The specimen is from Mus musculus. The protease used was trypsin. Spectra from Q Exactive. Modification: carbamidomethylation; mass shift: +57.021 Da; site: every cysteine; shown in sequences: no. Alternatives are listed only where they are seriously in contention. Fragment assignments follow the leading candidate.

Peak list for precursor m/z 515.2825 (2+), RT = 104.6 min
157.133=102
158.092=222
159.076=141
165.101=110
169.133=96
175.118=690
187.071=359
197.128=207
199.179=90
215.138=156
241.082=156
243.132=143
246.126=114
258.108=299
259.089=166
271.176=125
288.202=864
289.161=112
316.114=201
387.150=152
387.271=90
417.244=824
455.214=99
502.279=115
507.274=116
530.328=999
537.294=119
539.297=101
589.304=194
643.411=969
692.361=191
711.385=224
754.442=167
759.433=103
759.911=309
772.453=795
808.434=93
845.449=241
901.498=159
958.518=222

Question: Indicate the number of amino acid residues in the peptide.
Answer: Length: 9 residues.

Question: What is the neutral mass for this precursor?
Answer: 1028.550 Da = 2 × (m/z − 1.00728).

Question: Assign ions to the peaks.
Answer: 175.118 y1 +R; 288.202 y2 +L; 417.244 y3 +E; 530.328 y4 +I; 643.411 y5 +L; 772.453 y6 +E; 901.498 y7 +E; 958.518 y8 +G; 258.108 b3 +AGE; 387.150 b4 +E; 158.092 y1-NH3; 271.176 y2-NH3; 754.442 y6-H2O; 159.076 int GE-CO; 187.071 int GE; 215.138 int EL-CO; 241.082 int EE-H2O; 243.132 int EL; 259.089 int EE; 316.114 int GEE

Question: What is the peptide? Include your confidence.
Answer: AGEELIELR
P(correct): 99%
Not ruled out: none close

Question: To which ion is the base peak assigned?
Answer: The signal at m/z 530.328 is annotated y4: the last 4 residues (IELR), charge 1+.

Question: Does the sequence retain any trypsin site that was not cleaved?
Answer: No missed sites.

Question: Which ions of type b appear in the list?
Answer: b3 and b4.

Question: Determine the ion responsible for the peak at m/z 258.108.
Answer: The peak at m/z 258.108 comes from b3, that is, the first 3 residues (AGE), charge 1+.